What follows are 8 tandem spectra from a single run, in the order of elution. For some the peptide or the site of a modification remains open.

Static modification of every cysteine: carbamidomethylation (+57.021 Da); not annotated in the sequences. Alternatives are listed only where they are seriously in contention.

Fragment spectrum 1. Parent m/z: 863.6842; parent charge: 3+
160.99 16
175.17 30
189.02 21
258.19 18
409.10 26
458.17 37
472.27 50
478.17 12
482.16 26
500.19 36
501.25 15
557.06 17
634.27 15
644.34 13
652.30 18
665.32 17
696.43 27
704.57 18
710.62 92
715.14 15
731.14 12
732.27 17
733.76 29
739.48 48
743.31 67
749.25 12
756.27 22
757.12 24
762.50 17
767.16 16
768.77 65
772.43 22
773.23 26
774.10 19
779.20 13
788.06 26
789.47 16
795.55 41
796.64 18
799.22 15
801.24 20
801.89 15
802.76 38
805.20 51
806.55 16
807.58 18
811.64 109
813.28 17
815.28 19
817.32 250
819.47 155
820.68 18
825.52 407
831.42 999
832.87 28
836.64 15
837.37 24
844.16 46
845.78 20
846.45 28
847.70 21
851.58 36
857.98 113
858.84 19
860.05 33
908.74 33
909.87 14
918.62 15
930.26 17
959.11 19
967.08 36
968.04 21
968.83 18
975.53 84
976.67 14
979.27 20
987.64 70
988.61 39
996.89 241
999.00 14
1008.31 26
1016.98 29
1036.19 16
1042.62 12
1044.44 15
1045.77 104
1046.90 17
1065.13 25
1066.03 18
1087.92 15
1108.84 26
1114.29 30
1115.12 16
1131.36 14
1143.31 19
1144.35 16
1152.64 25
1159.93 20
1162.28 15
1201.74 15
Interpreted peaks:
y1: 175.17
b2: 189.02
y3: 409.10
b5-H2O: 482.16
b5: 500.19
b5 iso1: 501.25
y18-H3PO4^3: 710.62
precursor-H3PO4^3: 831.42
precursor-H2O^3: 857.98
y14-H3PO4^2: 860.05
y17-H3PO4^2: 996.89
y16^2: 1016.98
y17^2: 1045.77
y18-H3PO4^2: 1065.13
Putative peptide: STSSHGTDEMESSSYRDRS[Phospho]PHR - likely / STSSHGTDEMESS[Phospho]SYRDRSPHR - long shot / STSSHGTDEMESSS[Phospho]YRDRSPHR - long shot
The doubt is over which residue is modified.

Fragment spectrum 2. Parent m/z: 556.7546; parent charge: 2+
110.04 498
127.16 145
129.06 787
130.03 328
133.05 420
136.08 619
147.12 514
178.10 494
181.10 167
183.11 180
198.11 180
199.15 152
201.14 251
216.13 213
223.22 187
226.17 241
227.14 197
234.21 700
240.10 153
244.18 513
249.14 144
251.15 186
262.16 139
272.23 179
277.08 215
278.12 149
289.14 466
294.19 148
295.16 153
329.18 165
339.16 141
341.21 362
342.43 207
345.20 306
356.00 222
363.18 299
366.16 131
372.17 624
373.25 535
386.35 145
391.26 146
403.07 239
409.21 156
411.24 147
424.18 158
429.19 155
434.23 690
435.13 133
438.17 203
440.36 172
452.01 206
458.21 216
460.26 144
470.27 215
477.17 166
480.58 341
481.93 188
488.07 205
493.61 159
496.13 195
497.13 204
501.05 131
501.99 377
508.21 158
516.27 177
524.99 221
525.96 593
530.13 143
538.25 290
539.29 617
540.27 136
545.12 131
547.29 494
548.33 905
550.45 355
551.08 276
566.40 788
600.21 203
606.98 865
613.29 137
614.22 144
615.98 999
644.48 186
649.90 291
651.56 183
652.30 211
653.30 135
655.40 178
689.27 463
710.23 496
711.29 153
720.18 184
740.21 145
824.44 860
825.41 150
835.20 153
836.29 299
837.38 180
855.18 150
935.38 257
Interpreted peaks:
y1-H2O: 129.06
a1: 133.05
immonium Y: 136.08
y1: 147.12
y2-H2O: 216.13
y2: 234.21
b2: 289.14
y3: 363.18
b3: 403.07
y4: 434.23
y4 iso1: 435.13
y5: 547.29
y6: 710.23
y6 iso1: 711.29
y7: 824.44
y7 iso1: 825.41
Putative peptide: CQNYLAESK - near certain
Mass error: -1.9 ppm
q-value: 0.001
Residues whose order the peaks leave open: C1-Q2

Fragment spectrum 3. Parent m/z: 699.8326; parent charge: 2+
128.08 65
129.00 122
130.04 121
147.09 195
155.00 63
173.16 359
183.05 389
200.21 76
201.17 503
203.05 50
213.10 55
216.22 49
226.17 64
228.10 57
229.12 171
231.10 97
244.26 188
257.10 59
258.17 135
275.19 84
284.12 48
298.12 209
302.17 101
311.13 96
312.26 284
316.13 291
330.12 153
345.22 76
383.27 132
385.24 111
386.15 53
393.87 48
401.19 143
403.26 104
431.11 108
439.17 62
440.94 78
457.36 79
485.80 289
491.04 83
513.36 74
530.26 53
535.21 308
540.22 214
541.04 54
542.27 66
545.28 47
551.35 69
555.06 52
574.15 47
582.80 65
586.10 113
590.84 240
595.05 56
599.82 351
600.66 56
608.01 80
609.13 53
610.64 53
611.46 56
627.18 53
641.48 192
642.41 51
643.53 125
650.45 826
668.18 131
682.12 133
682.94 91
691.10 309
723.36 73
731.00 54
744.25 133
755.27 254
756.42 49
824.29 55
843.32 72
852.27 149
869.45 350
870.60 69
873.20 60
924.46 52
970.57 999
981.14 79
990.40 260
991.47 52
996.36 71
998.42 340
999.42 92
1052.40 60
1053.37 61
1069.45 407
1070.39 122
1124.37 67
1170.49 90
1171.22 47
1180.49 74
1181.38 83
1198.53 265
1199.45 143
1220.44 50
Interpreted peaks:
y1: 147.09
a2: 173.16
b2-H2O: 183.05
b2: 201.17
y2-H2O: 257.10
y2-NH3: 258.17
y2: 275.19
a3: 302.17
b3-H2O: 312.26
b3: 330.12
b4-H2O: 383.27
y3-H2O: 385.24
b4: 401.19
y3: 403.26
b5: 530.26
y9^2: 535.21
y4: 540.22
y4 iso1: 541.04
y10-H2O^2: 590.84
y10^2: 599.82
b6-NH3: 627.18
y11^2: 650.45
y5: 668.18
precursor-H2O^2: 691.10
y6: 755.27
y6 iso1: 756.42
y7: 869.45
y7 iso1: 870.60
b9: 996.36
y8: 998.42
y8 iso1: 999.42
y9-NH3: 1052.40
y9: 1069.45
y9 iso1: 1070.39
b10: 1124.37
y10-H2O: 1180.49
y10: 1198.53
y10 iso1: 1199.45
Putative peptide: VTEAENSQHQQK - near certain
Mass error: -2.1 ppm
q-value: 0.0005
Cleavage: one end was not made by the enzyme
Residues whose order the peaks leave open: none

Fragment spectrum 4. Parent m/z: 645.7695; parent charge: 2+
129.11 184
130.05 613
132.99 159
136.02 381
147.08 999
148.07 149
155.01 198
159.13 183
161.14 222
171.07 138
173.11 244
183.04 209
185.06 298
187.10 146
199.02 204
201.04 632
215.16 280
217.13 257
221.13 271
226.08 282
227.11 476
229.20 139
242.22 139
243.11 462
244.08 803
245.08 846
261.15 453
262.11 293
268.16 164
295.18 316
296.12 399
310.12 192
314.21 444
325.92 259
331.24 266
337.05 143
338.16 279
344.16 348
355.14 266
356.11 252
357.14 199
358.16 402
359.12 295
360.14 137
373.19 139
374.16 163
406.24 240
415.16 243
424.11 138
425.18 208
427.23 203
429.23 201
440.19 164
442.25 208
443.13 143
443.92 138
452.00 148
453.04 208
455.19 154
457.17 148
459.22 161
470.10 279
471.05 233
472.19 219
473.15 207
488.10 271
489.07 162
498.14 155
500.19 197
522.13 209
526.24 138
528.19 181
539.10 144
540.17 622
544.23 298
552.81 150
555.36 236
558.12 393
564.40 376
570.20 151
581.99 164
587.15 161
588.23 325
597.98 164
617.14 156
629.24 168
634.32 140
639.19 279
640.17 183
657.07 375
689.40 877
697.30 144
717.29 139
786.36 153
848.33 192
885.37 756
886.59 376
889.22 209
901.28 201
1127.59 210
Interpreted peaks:
y1-H2O: 129.11
y1: 147.08
a2: 173.11
b2-H2O: 183.04
b2: 201.04
y2-H2O: 243.11
y2: 261.15
b3-H2O: 296.12
b3: 314.21
a4: 415.16
b4-H2O: 425.18
y4-NH3: 488.10
b5-H2O: 540.17
b5: 558.12
y5: 634.32
b6-H2O: 639.19
b7: 786.36
y7: 848.33
b8: 901.28
Putative peptide: EALQ[Deamidated]DVEDENQ - near certain
Mass error: -1.1 ppm
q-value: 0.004
Residues whose order the peaks leave open: E1-A2

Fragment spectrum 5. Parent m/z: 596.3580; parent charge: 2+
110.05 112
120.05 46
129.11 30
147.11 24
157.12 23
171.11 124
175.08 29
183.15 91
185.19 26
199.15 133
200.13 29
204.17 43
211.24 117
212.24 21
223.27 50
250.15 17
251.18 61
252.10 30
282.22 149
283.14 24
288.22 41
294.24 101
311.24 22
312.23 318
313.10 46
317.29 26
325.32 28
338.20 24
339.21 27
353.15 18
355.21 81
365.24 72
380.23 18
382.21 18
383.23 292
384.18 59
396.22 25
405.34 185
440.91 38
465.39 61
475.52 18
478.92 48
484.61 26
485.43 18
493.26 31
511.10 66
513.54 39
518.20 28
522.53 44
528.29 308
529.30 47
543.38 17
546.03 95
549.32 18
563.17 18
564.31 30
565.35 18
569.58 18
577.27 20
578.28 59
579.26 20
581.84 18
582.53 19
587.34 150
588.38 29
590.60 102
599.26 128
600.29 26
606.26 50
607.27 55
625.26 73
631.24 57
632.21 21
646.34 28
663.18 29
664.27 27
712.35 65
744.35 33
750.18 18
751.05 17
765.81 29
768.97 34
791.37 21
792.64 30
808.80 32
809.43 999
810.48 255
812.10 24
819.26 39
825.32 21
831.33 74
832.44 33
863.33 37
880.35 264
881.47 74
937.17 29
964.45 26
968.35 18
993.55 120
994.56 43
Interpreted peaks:
y1-H2O: 129.11
y1: 147.11
a2: 171.11
b2: 199.15
y2: 204.17
b3-H2O: 294.24
b3: 312.23
y3: 317.29
a4: 355.21
b4-H2O: 365.24
b4: 383.23
b4 iso1: 384.18
y8^2: 405.34
y5: 528.29
y5 iso1: 529.30
y11^2: 546.03
precursor-H2O^2: 587.34
y6: 599.26
y6 iso1: 600.29
b7-H2O: 646.34
y7: 712.35
y8: 809.43
y8 iso1: 810.48
y9: 880.35
y9 iso1: 881.47
y10: 993.55
y10 iso1: 994.56
Putative peptide: TPLAPLAPNLGK - near certain
Mass error: -0.7 ppm
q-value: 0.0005
Residues whose order the peaks leave open: P8-N9

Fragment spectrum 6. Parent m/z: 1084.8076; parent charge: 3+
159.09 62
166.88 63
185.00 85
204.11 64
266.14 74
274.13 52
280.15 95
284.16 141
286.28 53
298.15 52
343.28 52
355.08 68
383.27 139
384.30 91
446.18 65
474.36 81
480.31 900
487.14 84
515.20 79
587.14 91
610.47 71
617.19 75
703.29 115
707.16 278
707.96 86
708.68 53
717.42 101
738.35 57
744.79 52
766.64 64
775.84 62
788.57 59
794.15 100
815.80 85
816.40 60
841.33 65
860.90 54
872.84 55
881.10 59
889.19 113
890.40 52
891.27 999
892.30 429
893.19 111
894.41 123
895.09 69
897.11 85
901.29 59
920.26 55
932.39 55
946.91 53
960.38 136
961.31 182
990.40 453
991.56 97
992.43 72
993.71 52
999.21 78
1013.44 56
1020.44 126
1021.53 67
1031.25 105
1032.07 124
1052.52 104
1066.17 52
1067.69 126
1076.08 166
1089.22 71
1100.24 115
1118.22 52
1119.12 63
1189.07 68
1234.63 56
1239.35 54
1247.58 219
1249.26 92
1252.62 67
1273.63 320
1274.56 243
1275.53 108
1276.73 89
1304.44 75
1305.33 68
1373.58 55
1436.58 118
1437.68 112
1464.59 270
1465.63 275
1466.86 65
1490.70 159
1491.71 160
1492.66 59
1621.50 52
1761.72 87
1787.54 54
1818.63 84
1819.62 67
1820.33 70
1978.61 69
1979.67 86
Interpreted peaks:
immonium W: 159.09
b2: 286.28
b3: 343.28
y8^2: 446.18
b9^2: 480.31
b5: 487.14
b7: 703.29
y6: 707.16
y13^2: 717.42
y7: 794.15
b16-H2O^2: 815.80
b8: 889.19
y8: 891.27
y8 iso1: 892.30
y17^2: 894.41
a9: 932.39
b9: 960.38
y9: 990.40
y9 iso1: 991.56
b10-H2O: 1013.44
b10: 1031.25
y20^2: 1067.69
b12: 1247.58
y12: 1273.63
y12 iso1: 1274.56
b13: 1304.44
b13 iso1: 1305.33
b14: 1464.59
b14 iso1: 1465.63
y14: 1490.70
y14 iso1: 1491.71
b17: 1761.72
b18: 1818.63
b18 iso1: 1819.62
b19: 1978.61
b19 iso1: 1979.67
Putative peptide: REGSGSEWAASEGCPSLGCPSVVPSPCSSEK selected as M+1 - near certain
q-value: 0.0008
Residues whose order the peaks leave open: R1-E2, S4-G5, S6-E7, P15-L17, P20-V22, P26-K31

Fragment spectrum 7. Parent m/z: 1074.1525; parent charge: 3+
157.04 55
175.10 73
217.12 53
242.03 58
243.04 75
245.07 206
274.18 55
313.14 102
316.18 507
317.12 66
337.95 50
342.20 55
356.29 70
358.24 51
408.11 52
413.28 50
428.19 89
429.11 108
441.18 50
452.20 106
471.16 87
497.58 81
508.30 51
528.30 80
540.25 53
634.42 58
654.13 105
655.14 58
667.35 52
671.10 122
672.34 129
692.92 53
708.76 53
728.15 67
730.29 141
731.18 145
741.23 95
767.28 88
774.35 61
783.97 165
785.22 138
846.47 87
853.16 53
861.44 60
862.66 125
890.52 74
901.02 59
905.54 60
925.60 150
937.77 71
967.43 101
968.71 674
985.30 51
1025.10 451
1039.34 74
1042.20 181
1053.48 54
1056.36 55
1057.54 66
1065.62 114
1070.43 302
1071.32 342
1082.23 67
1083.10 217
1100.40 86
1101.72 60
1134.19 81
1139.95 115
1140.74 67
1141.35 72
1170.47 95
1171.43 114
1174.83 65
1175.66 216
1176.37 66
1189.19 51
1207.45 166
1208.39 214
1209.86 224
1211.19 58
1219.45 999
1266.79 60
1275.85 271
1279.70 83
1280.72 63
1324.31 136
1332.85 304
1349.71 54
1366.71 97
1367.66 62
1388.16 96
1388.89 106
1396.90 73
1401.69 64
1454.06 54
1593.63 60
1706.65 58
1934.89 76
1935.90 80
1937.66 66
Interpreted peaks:
y1-H2O: 157.04
y1: 175.10
a2: 217.12
b2: 245.07
b3: 316.18
y2: 337.95
y3-NH3: 408.11
b4: 429.11
b6-NH3: 654.13
b6-NH3 iso1: 655.14
b6: 671.10
y6: 730.29
b7-NH3: 767.28
y16^2: 862.66
y18^2: 968.71
y19^2: 1025.10
b10-H2O: 1039.34
y9-NH3: 1053.48
b10: 1057.54
y9: 1070.43
y21^2: 1139.95
y22^2: 1175.66
y10: 1207.45
y23^2: 1219.45
y24^2: 1275.85
y25^2: 1332.85
y12: 1349.71
y26^2: 1396.90
y16-NH3: 1706.65
Putative peptide: DEALQNISADDLPDSASQ[Deamidated]AAHPQDSAFSYR - toss-up / DEALQNISADDLPDSASQAAHPQ[Deamidated]DSAFSYR - long shot
The doubt is over which residue is modified.

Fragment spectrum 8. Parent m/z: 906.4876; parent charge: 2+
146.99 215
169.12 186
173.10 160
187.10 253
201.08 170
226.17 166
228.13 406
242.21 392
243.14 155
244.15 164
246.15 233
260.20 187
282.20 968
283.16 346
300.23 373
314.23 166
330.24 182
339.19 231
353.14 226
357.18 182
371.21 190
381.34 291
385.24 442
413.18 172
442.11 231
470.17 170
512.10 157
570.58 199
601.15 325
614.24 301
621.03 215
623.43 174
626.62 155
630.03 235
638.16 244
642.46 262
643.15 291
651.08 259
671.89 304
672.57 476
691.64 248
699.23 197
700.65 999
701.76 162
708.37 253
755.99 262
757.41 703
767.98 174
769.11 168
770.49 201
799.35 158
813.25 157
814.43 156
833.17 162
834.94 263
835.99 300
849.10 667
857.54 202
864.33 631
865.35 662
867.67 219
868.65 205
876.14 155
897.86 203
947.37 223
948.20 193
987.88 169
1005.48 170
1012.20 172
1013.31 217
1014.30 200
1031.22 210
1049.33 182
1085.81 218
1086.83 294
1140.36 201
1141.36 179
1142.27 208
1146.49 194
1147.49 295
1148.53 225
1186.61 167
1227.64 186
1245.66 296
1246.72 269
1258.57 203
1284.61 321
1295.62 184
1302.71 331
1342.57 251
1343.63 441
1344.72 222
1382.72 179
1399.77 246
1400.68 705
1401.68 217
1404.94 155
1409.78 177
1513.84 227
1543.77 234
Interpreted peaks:
y1: 146.99
b2-H2O: 169.12
b2: 187.10
y2-H2O: 242.21
y2: 260.20
b3-H2O: 282.20
b3: 300.23
a4: 385.24
b4: 413.18
b5: 470.17
y12^2: 700.65
y7: 864.33
y9: 1146.49
y10-H2O: 1227.64
y10: 1245.66
y10 iso1: 1246.72
y11: 1342.57
y12-NH3: 1382.72
y12: 1399.77
Putative peptide: VSLLGPVTT[Phospho]PEHQLLK - very likely
Mass error: +0.7 ppm
Residues whose order the peaks leave open: V1-S2, T8-T9, P10-L14

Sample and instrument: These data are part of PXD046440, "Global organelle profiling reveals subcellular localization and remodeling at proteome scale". Species in the dataset: Homo sapiens and Human coronavirus OC43. The study maps the subcellular location of human proteins by immuno-capture of organelles and subcellular structures from HEK293 cells carrying CRISPR-introduced endogenous tags, followed by mass spectrometry. It also profiles how protein localization changes after infection with coronavirus OC43. A centrifugation-based nuclear/organelle/cytosol fractionation complements the immunoprecipitations. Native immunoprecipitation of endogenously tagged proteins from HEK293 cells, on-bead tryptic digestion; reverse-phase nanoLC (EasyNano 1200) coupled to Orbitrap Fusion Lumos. Sample details: strain: HEK293; material: cells. Protease: trypsin. Note that the data were acquired on Orbitrap Fusion Lumos with HCD fragmentation. Expect fragment mass errors of up to 0.5 m/z.